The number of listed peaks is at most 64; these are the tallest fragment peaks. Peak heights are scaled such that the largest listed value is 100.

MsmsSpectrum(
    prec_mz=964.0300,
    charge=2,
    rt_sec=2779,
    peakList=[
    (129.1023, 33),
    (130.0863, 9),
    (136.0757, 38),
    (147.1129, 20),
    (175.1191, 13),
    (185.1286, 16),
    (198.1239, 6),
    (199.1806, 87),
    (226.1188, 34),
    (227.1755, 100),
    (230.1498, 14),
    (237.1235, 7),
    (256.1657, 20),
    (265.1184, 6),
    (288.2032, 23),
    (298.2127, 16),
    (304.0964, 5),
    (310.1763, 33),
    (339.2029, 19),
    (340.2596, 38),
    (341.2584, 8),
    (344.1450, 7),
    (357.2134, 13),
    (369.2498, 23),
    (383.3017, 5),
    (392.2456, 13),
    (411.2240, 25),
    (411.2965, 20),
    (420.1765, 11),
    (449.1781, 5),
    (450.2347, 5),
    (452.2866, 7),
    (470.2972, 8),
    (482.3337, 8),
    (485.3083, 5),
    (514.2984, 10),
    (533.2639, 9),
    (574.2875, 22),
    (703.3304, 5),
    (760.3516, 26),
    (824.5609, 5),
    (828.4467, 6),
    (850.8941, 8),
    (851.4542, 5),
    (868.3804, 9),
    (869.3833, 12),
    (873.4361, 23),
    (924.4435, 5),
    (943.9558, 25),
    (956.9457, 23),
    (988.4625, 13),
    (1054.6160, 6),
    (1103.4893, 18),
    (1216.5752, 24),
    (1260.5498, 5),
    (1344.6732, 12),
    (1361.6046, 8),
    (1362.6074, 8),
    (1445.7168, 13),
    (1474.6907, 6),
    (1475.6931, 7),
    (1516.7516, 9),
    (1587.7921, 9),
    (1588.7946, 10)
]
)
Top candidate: LIIAATKLDDIGEYTYK - 0.99
Mods: none
Measured neutral mass: 1926.045 Da
Order not shown by the fragments: none
Assigned peaks: y1-H2O (129.1023); y1-NH3 (130.0863); immonium Y (136.0757); y1 (147.1129); internal IA (185.1286); a2 (199.1806); b2 (227.1755); internal TK (230.1498); internal YT-CO (237.1235); internal IAA (256.1657); internal YT (265.1184); internal IIA (298.2127); y2 (310.1763); b3 (340.2596); internal LDD (344.1450); internal KLD (357.2134); internal IIAA (369.2498); a4 (383.3017); y3 (411.2240); b4 (411.2965); b9++ (470.2972); b5 (482.3337); y4 (574.2875); y5 (703.3304); y6 (760.3516); b8 (824.5609); y7 (873.4361); y8 (988.4625); b10 (1054.6160); y9 (1103.4893); y10 (1216.5752); y11 (1344.6732); y12 (1445.7168); y13 (1516.7516); y14 (1587.7921); y14 M+1 (1588.7946)

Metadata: The material is from Homo sapiens. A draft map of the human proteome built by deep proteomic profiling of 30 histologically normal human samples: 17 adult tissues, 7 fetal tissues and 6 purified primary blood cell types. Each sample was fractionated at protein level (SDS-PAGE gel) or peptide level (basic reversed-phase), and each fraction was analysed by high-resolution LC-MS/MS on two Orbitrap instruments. Experimental condition: clinical group: histologically normal; time: fetal; material: heart; extract: basic reversed-phase peptide fractionation; method: basic reversed-phase fractionation, LTQ Orbitrap Elite; fraction: 21. The digestion used trypsin. The method of fragmentation was HCD.